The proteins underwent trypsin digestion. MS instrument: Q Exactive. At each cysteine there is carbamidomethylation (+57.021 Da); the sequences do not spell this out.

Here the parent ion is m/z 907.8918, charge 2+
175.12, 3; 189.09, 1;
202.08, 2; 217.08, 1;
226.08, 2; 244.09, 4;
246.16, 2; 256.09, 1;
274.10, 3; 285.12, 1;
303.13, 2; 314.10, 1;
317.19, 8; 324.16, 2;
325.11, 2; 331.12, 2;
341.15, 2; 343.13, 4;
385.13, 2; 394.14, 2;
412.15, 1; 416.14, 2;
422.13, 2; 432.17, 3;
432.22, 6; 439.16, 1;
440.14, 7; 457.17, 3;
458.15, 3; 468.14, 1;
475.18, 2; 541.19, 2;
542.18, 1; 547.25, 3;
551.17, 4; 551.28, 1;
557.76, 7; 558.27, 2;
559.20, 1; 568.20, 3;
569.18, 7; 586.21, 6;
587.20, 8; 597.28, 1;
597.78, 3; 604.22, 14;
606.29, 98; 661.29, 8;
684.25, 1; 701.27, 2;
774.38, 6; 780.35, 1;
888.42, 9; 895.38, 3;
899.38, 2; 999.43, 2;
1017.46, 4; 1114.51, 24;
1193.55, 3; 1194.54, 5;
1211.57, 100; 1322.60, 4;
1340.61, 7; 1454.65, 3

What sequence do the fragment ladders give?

Precursor m/z = 907.8918, charge = 2+, neutral mass = 1813.769 Da.

y ions: C-terminus first, starting mass water plus a proton (19.018):
y1 175.12: +156.10 = R
y2 246.16: +71.04 = A
y3 317.19: +71.03 = A
y4 432.22: +115.03 = D
y5 547.25: +115.03 = D
y6 661.29: +114.04 = N
y7 774.38: +113.09 = L/I
y8 888.42: +114.04 = N
y9 1017.46: +129.04 = E
y10 1114.51: +97.05 = P
y11 1211.57: +97.06 = P
y12 1340.61: +129.04 = E
y13 1454.65: +114.04 = N
From the end of the y ladder to the whole peptide (MH+): 360.13 = a stretch of undetermined residues

b series, reading in from the N-terminus, initial value a proton (1.007):
b? 274.10: +273.09 = possibly S + W (order not shown)
b? 475.18: +201.08 = possibly N + S (order not shown)
b? 604.22: +129.04 = E
b? 701.27: +97.05 = P

From b 274.10, y 1454.65 and the neutral mass: 87.03 = S

Partial sequence: <273.09>SNEPPENLNDDAAR. Each L may be isoleucine.

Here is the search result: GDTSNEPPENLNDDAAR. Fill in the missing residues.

- GDT: calculated 273.096, observed 273.09
Total: 1813.771 Da calculated, 1813.769 Da from the precursor.

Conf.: 99%
Explained peaks: y1 (175.12) | int. TS (189.09) | int. SN (202.08) | int. DT (217.08) | int. NE-H2O (226.08) | int. NE (244.09) | y2 (246.16) | b3-H2O (256.09) | b3 (274.10) | int. TSN-H2O (285.12) | int. TSN (303.13) | y3 (317.19) | int. EPP (324.16) | int. SNE (331.12) | int. NEP (341.15) | b4-H2O (343.13) | int. NDDA (416.14) | int. TSNE (432.17) | y4 (432.22) | b5-H2O (457.17) | b5-NH3 (458.15) | b5 (475.18) | y5 (547.25) | int. PPENL (551.28) | y10++ (557.76) | b6-H2O (586.21) | b6-NH3 (587.20) | y11-H2O++ (597.28) | y11-NH3++ (597.78) | b6 (604.22) | y11++ (606.29) | y6 (661.29) | b7-NH3 (684.25) | b7 (701.27) | y7 (774.38) | y8 (888.42) | p-NH3++ (899.38) | y9 (1017.46) | y10 (1114.51) | y11-H2O (1193.55) | y11-NH3 (1194.54) | y11 (1211.57) | y12-H2O (1322.60) | y12 (1340.61) | y13 (1454.65)